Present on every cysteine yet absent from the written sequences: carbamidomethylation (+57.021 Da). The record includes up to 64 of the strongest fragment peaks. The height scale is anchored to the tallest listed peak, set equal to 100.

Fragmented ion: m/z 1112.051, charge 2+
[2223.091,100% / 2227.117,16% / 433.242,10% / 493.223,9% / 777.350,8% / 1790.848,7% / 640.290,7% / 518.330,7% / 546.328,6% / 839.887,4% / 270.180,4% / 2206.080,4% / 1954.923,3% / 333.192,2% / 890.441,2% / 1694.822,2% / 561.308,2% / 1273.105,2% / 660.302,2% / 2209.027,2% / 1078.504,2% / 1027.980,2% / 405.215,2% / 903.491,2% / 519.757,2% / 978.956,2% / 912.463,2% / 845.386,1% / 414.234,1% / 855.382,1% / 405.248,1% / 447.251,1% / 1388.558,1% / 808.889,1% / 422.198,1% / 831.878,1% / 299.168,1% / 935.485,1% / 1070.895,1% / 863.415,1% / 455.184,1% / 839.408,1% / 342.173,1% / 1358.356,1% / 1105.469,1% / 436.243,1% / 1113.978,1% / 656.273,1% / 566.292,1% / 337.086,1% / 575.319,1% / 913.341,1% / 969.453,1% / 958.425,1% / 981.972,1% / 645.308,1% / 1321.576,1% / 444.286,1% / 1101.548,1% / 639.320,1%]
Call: GLVYIQQTDDSLIHFCWK, probability 99%
Theoretical neutral mass: 2222.0830 Da; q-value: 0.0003; From protein: Proteasomal ubiquitin receptor ADRM1 (ADRM1, Q16186); Precursor neutral mass: 2222.087 Da; Residues whose order the peaks leave open: G1-V3, Q6-T8, D9-L12, W17-K18
Identified fragments:
m/z 333.192: y2
m/z 493.223: y3
m/z 640.290: y4
m/z 777.350: y5
m/z 890.441: y6
m/z 1790.848: y14
m/z 270.180: b3
m/z 433.242: b4
m/z 546.328: b5
m/z 903.491: b8
m/z 405.248: a4
m/z 518.330: a5
m/z 2223.091: parent
m/z 405.215: internal YIQ

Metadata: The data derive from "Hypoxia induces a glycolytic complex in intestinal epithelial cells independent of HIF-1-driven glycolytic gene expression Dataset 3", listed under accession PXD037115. Sample from Homo sapiens. Sample conditions: strain: Caco-2; material: cells. Peptides were generated by digestion with trypsin. Instrument for these spectra: Q Exactive. Note that fragments of known charge are reported as if singly charged.